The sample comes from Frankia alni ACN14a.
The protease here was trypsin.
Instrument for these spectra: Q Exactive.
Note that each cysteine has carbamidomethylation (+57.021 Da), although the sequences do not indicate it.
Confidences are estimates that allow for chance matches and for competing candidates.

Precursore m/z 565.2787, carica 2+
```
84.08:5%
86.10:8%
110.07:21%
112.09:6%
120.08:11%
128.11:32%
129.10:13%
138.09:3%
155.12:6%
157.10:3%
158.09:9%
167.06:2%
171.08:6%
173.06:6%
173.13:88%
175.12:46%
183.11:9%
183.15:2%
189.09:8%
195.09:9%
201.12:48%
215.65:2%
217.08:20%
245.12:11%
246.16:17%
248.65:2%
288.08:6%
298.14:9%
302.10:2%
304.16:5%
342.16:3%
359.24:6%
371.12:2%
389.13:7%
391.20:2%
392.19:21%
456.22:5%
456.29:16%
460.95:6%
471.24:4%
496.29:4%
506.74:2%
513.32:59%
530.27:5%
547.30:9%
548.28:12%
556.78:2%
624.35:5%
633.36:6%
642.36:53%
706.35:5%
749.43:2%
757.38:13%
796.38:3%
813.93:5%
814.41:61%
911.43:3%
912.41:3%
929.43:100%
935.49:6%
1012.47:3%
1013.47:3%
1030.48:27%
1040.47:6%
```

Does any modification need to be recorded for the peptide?
Nope.

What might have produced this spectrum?
  VTDGDEGPIAR	99%

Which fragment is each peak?
86.10  Imm-L/I
112.09  Imm-R-NH3
158.09  y1-NH3
173.06  int(DG)
173.13  a2
175.12  y1
183.11  b2-H2O
189.09  int(TD-CO)
201.12  b2
217.08  int(TD)
246.16  y2
288.08  int(DGD)
298.14  b3-H2O
302.10  int(GDE)
359.24  y3
389.13  int(TDGD)
456.22  y9-H2O²⁺
456.29  y4
496.29  y5-NH3
506.74  y10-H2O²⁺
513.32  y5
624.35  y6-H2O
642.36  y6
757.38  y7
814.41  y8
911.43  y9-H2O
912.41  y9-NH3
929.43  y9
1012.47  y10-H2O
1013.47  y10-H2O isotope
1030.48  y10

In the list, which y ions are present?
y1, y2, y3, y4, y5, y6, y7, y8, y9 and y10.